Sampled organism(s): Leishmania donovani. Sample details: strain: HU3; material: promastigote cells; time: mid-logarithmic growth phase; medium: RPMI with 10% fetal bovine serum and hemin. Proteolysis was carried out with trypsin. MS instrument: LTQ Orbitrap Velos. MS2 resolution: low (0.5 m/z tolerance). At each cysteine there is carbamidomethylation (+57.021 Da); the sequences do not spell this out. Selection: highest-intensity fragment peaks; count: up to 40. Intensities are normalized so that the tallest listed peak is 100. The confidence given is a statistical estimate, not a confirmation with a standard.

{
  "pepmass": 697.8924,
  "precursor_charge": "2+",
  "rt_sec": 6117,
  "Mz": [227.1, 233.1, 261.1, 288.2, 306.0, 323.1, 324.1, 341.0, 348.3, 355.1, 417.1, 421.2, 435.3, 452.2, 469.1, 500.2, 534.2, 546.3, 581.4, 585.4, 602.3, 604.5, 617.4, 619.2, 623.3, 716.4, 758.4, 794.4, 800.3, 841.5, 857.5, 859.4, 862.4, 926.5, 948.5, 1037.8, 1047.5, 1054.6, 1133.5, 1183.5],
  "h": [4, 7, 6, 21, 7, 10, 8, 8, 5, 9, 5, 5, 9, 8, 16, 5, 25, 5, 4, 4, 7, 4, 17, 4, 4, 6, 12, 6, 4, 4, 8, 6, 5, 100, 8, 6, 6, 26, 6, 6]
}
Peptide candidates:
  NPEQPLVAVVGGSK: 0.99
Intensity explained: 54%
Ions assigned:
* 348.3 = y4
* 546.3 = y6 +VV
* 617.4 = y7 +A
* 716.4 = y8 +V
* 926.5 = y10 +PL
* 1054.6 = y11 +Q
* 1183.5 = y12 +E
* 341.0 = b3 +NPE
* 469.1 = b4 +Q
* 948.5 = b9
* 1047.5 = b10 +V
* 323.1 = b3-H2O
* 452.2 = b4-NH3
* 1133.5 = a12